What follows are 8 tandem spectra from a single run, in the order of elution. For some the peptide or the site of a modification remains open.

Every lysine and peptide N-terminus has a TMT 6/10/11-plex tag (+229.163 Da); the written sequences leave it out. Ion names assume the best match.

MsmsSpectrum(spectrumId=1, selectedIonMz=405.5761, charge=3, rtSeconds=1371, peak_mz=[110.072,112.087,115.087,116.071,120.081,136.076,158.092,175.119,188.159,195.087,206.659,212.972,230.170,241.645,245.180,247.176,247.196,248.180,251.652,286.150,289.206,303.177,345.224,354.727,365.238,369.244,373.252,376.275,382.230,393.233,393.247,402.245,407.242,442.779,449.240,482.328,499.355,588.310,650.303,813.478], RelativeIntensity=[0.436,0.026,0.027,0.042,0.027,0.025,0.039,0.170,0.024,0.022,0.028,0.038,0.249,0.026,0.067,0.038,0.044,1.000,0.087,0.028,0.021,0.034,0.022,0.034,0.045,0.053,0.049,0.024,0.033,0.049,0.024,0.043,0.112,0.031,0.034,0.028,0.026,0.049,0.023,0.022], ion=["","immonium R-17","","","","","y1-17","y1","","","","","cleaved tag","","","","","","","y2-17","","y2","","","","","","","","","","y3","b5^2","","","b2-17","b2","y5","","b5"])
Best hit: RLQGEVQR
Assignment confidence: 0.99
Competing matches: none found
Explained intensity: 26%
Cleavages seen: 5 of 7
Source protein: VAMP associated protein B and C (VAPB, F7BJR6)

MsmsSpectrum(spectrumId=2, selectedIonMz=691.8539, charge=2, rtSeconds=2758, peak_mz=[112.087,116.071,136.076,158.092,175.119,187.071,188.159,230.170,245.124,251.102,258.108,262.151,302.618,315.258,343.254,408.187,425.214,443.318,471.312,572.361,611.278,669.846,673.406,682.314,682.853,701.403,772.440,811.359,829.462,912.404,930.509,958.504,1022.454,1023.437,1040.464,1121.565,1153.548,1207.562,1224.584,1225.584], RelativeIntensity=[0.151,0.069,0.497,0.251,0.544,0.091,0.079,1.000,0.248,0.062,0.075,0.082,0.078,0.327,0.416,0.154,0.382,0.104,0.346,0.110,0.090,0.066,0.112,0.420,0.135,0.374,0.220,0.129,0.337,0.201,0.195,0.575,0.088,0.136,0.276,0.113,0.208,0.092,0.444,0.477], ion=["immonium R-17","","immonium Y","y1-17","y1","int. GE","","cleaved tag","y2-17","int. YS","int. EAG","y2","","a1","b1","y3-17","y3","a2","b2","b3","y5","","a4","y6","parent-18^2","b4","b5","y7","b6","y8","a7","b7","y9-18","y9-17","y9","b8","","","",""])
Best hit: LQTEAGEYSR
Assignment confidence: 0.99
Competing matches: none found
Explained intensity: 84%
Cleavages seen: 9 of 9
Source protein: Myosin-1 (MYH1, Q8MJV0)

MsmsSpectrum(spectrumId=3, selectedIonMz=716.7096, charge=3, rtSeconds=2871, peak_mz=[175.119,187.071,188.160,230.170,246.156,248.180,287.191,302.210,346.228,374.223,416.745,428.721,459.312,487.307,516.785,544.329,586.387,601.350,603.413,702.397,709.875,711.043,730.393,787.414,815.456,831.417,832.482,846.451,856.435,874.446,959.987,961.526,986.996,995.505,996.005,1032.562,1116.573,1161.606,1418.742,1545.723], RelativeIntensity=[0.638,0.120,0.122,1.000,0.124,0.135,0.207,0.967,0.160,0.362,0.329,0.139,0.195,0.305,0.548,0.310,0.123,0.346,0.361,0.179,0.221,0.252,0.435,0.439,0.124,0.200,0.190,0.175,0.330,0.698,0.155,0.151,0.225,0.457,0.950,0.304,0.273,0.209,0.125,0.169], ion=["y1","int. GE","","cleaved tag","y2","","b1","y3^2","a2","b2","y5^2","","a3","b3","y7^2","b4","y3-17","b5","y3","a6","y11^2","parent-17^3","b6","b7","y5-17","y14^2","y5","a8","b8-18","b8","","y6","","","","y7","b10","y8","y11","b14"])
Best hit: GSLGGEGSLEAENDKAR
Assignment confidence: 0.99
Competing matches: none found
Explained intensity: 83%
Cleavages seen: 15 of 16

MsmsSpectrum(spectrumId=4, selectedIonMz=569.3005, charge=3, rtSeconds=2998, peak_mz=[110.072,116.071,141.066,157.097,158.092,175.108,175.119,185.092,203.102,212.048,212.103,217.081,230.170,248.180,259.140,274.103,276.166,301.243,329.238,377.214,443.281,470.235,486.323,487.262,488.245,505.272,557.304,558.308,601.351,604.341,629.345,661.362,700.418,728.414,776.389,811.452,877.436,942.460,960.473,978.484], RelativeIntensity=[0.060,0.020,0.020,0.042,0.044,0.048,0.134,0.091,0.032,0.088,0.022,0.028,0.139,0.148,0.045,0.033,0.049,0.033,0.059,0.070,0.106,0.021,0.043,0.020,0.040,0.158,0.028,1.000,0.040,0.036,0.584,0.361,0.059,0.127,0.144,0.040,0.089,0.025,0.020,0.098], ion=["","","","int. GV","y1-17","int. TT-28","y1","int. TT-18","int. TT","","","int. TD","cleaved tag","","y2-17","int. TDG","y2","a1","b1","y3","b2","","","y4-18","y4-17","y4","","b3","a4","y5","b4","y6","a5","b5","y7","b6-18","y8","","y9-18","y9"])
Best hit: VNDAVTTDGVQTTR
Assignment confidence: 0.99
Competing matches: none found
Explained intensity: 89%
Cleavages seen: 13 of 13

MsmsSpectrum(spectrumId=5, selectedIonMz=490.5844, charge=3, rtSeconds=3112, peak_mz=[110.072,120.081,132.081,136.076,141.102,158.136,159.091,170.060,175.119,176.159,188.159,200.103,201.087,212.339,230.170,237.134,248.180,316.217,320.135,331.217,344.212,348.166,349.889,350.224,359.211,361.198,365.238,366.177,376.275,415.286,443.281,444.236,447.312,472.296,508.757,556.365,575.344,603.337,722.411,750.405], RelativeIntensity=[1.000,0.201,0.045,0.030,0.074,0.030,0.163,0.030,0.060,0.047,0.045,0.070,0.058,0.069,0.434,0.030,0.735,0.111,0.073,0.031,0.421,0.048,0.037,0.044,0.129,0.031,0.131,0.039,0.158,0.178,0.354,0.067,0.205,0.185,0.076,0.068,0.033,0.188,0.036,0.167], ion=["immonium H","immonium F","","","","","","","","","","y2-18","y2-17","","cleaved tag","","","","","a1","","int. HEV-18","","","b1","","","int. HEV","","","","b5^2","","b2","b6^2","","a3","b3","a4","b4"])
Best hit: ELMFHEVHQA
Assignment confidence: 0.99
Competing matches: none found
Explained intensity: 47%
Cleavages seen: 6 of 9
Source protein: Coenzyme Q10A (COQ10A, F6UE43)

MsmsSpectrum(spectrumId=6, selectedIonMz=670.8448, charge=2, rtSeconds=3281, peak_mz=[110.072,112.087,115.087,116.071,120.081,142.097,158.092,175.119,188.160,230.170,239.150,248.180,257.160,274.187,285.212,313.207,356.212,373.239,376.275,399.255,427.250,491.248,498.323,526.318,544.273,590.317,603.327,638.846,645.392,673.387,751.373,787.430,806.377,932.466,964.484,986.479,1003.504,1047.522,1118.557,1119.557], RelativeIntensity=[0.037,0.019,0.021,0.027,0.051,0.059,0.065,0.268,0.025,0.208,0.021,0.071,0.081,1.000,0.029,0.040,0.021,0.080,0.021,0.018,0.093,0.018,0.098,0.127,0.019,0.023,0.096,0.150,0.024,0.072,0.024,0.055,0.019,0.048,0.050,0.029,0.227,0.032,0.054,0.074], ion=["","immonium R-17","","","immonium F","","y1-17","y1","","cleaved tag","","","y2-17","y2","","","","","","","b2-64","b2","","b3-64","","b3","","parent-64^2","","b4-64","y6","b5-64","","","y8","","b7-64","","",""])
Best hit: M[+15.9949]NVFNTDVR
Assignment confidence: 0.99
Competing matches: none found
Explained intensity: 72%
Cleavages seen: 5 of 8
Source protein: Calcium-transporting ATPase (ATP2A1, A0A5F5PZQ9)

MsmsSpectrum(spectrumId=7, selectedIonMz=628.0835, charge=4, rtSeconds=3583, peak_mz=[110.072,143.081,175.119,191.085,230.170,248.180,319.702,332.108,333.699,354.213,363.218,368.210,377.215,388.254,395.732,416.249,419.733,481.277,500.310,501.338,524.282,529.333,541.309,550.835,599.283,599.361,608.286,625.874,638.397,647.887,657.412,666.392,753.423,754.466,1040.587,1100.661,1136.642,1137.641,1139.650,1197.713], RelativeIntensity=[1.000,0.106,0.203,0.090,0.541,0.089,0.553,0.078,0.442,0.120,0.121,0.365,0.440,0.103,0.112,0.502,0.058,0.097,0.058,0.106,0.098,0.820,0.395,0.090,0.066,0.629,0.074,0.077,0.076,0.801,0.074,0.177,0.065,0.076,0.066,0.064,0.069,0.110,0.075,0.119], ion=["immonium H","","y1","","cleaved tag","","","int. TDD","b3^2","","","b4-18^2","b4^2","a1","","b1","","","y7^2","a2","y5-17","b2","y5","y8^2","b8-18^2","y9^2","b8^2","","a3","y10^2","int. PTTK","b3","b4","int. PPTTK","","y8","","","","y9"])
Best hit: WLHSMTDDPPTTKPPTAR
Assignment confidence: 0.99
Competing matches: none found
Explained intensity: 81%
Cleavages seen: 10 of 17
Source protein: NADH dehydrogenase [ubiquinone] 1 alpha subcomplex subunit 12 (NDUFA12, F6UTA5)

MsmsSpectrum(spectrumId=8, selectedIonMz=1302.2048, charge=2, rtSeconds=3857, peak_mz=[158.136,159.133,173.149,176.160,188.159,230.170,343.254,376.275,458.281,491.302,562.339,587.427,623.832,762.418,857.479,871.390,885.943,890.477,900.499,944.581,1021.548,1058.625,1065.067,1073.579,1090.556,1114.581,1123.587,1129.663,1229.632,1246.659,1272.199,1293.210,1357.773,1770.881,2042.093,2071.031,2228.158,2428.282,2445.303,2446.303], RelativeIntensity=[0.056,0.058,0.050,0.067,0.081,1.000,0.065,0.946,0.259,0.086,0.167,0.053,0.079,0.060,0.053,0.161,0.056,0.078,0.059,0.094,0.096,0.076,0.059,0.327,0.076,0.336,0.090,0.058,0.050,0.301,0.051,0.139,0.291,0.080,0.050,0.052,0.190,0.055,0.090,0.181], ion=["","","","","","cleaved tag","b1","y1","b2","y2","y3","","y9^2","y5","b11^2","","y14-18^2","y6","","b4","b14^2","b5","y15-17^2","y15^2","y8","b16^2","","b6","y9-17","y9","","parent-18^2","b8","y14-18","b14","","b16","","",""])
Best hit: LDKENAIDRAEQAEADK
Assignment confidence: 0.50
Competing matches: LDKENALDRAEQAEADK (confidence 0.50)
Leucine and isoleucine cannot be told apart here.

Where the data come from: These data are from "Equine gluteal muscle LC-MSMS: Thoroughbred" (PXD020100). Derived from Equus caballus. The study asks which muscle proteins and pathways underlie susceptibility to recurrent exertional rhabdomyolysis in Thoroughbred racehorses. Gluteus medius biopsies from race-trained mares taken after exercise were compared between healthy controls and RER-susceptible horses (between episodes) by TMT-labelled quantitative proteomics; dantrolene-treated susceptible horses were studied by RNA-seq. The single deposited run is a merged TMT11 multiplex containing all samples. Recorded for this sample: strain: Thoroughbred; material: gluteus medius muscle; mixed groups: 5 RER-susceptible and 5 control horses in one TMT11 multiplex. For digestion, trypsin was used. Mass spectrometer used: Q Exactive HF.